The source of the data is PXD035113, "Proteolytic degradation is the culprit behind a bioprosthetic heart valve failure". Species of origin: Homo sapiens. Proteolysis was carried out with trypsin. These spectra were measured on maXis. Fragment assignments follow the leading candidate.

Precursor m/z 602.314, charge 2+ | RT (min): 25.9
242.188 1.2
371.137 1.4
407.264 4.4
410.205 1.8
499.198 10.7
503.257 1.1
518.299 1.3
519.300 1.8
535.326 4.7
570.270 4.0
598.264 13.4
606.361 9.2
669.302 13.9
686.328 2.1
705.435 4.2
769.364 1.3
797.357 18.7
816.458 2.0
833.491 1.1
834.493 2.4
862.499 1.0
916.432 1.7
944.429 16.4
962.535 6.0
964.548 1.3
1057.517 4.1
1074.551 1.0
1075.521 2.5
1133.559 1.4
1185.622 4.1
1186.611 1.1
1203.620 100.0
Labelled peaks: 242.188 y2-H2O, 371.137 b3, 407.264 y3, 410.205 int(E[Dehydrated]QVA), 499.198 b4, 518.299 y4-NH3, 535.326 y4, 570.270 a5, 598.264 b5, 606.361 y5, 669.302 b6, 705.435 y6, 769.364 a7, 797.357 b7, 816.458 y7-NH3, 833.491 y7, 916.432 a8, 944.429 b8, 1057.517 b9, 1203.620 precursor
Top hit: QME[Dehydrated]QVAQFLK (prob. 0.40)